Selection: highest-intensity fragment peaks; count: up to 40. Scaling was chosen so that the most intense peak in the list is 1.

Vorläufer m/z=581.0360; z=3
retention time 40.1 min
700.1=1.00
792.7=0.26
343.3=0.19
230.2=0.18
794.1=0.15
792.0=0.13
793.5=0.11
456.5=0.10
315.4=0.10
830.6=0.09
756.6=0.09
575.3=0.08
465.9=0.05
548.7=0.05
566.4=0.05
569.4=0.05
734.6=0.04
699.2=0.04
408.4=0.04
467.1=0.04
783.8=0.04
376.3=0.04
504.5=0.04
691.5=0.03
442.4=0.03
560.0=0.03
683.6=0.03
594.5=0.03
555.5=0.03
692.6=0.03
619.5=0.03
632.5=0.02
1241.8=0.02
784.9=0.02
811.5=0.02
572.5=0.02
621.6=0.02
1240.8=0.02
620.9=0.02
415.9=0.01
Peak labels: 315.4 a1, 343.3 b1, 376.3 y1, 456.5 b4++, 504.5 y2, 555.5 b6++, 575.3 prec-H2O+++, 594.5 y6++, 619.5 b7++, 632.5 y3, 683.6 b8++, 700.1 y8++, 830.6 y5
Best candidate: [TMT6plex]-IPNK[TMT6plex]PTQQK[TMT6plex]
P(correct): 0.99
Modified residues: a TMT 6/10/11-plex tag on the N-terminus, a TMT 6/10/11-plex tag on K4 and a TMT 6/10/11-plex tag on K9 | Share of listed intensity explained: 52% | Cleavages seen: 6 of 8

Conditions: The sample under study is from Homo sapiens. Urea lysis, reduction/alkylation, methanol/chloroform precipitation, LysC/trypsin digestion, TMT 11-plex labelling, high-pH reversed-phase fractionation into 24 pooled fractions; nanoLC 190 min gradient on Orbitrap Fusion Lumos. The sample: run type: fraction series; strain: Jurkat; material: cells; health: T-cell acute lymphoblastic leukemia cell line; time: 4 hours; tmt channels: vehicle (DMSO) x3, ALV1 1 µM, ALV2 1 µM; fraction: 23. Proteolysis: trypsin. MS2 spectra: CID, acquired on Orbitrap Fusion Lumos. MS2 resolution: low (0.5 m/z tolerance).